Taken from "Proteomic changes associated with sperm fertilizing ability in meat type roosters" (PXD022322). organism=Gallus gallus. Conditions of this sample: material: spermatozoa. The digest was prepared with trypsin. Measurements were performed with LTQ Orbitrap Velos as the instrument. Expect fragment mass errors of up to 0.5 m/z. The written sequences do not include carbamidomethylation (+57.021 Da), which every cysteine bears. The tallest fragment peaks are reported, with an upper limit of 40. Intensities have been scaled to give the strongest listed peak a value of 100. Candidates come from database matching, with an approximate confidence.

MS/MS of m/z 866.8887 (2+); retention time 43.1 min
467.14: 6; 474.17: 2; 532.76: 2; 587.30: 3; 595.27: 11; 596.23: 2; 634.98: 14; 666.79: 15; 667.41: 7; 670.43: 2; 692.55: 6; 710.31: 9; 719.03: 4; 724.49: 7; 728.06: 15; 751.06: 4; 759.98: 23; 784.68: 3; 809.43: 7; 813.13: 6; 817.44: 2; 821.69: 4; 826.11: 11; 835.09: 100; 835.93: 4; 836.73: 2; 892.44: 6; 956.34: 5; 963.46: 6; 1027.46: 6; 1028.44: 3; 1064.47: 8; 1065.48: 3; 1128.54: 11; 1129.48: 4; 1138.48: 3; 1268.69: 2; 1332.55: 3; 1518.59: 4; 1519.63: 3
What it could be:
* TIADGFTAM[+15.9949]VDKCCK | 0.99
Mods: oxidation on M9
Molecular formula: C71H117N19O25S3
Explained intensity: 37%
From protein: Albumin (ALB, P19121)
Residues: 574-588
Measured neutral mass: 1731.763 Da
Fragment ions: 467.14 [y3], 587.30 [b6-H2O], 595.27 [y4], 596.23 [y4 iso1], 666.79 [y11^2+], 710.31 [y5], 724.49 [y12^2+], 759.98 [y13^2+], 809.43 [y6], 956.34 [y7], 1027.46 [y8], 1028.44 [y8 iso1], 1128.54 [y9], 1129.48 [y9 iso1], 1138.48 [b11], 1332.55 [y11], 1518.59 [y13], 1519.63 [y13 iso1]